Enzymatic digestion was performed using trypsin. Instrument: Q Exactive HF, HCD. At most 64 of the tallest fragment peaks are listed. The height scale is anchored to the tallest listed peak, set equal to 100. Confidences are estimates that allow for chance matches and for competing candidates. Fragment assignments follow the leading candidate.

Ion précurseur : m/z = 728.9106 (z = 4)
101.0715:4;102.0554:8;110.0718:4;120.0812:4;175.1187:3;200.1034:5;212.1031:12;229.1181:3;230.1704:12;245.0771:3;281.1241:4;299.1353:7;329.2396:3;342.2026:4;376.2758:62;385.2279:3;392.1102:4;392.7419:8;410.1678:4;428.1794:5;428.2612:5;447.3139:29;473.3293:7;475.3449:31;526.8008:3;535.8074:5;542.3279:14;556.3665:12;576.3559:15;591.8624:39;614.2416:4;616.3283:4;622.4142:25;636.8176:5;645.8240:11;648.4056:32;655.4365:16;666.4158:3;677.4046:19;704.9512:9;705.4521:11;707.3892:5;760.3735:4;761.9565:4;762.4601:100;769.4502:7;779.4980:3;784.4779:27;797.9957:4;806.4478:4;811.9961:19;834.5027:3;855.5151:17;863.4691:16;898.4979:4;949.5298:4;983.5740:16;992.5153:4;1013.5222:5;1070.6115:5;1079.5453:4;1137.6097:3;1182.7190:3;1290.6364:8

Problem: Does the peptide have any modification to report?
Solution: Yes, it carries a TMT 6/10/11-plex tag on the N-terminus and a TMT 6/10/11-plex tag on K24.

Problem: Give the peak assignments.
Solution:
| m/z | ion |
|---|---|
| 101.0715 | immonium Q |
| 102.0554 | immonium E |
| 212.1031 | int(PN) |
| 229.1181 | int(LD) |
| 230.1704 | intact tag |
| 281.1241 | int(PNS-H2O) |
| 299.1353 | int(PNS) |
| 342.2026 | int(LLD) |
| 376.2758 | y1 |
| 428.1794 | int(PNSE) |
| 447.3139 | y2 |
| 542.3279 | b9²⁺ |
| 576.3559 | y3 |
| 591.8624 | b10²⁺ |
| 614.2416 | int(PNSEGE) |
| 636.8176 | y10-H2O²⁺ |
| 645.8240 | y10²⁺ |
| 648.4056 | b11²⁺ |
| 677.4046 | y4 |
| 704.9512 | b12²⁺ |
| 705.4521 | b12²⁺ isotope |
| 762.4601 | b13²⁺ |
| 806.4478 | y5 |
| 811.9961 | b14²⁺ |
| 863.4691 | y6 |
| 992.5153 | y7 |
| 1079.5453 | y8 |
| 1182.7190 | b10 |
| 1290.6364 | y10 |

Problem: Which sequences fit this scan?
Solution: (tmt)-RLVGQGATAVLLDVPNSEGETEAK(tmt) (secure, 99%)

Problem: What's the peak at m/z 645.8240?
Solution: The annotation at m/z 645.8240 is y10²⁺, which stands for the last 10 residues (PNSEGETEAK), charge 2+.

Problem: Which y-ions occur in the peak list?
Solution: y1, y2, y3, y4, y5, y6, y7, y8 and y10.

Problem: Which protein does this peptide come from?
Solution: 3-hydroxyacyl-CoA dehydrogenase type-2 (Hsd17b10, O70351), residues 29 to 52.

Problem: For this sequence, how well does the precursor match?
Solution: Calculated m/z: 728.9078; error: +3.9 ppm.